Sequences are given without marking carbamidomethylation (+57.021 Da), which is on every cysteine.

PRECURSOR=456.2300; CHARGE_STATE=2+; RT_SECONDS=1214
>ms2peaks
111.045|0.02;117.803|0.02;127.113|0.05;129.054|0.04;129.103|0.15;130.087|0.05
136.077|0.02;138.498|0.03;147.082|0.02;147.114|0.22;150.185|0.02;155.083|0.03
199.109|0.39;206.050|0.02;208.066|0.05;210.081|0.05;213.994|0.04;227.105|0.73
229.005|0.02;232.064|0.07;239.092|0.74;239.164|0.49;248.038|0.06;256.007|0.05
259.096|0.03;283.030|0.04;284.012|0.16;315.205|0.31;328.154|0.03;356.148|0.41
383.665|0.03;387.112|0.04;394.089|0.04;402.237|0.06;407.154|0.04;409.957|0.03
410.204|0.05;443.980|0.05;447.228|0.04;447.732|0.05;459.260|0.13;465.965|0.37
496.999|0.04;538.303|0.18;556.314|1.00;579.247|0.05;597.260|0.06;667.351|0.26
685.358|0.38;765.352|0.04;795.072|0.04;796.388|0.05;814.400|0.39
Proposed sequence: PEEPGSPAK [high]
Elemental formula: C39H62N10O15; Calculated monoisotopic mass: 910.4396 Da; Precursor mass error: +6.4 ppm; Intensity explained: 65%; Protein: Beta-adducin (ADD2, P35612); Species: Homo sapiens; Measured neutral mass: 910.445 Da; Order not fixed by the main ion series: P7-A8
Assignments: 147.114 = y1+; 315.205 = y3+; 402.237 = y4+; 459.260 = y5+; 556.314 = y6+; 685.358 = y7+; 814.400 = y8+; 227.105 = b2+; 356.148 = b3+; 597.260 = b6+; 765.352 = b8+; 129.103 = y1-H2O+; 130.087 = y1-NH3+; 538.303 = y6-H2O+; 667.351 = y7-H2O+; 796.388 = y8-H2O+; 579.247 = b6-H2O+; 199.109 = a2+; 328.154 = a3+; 447.228 = parent-H2O++; 155.083 = PG internal; 259.096 = EE internal; 410.204 = PGSPA internal; 447.732 = parent-H2O++ 13C

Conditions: Sample: Homo sapiens. The experiment used HCD for fragmentation.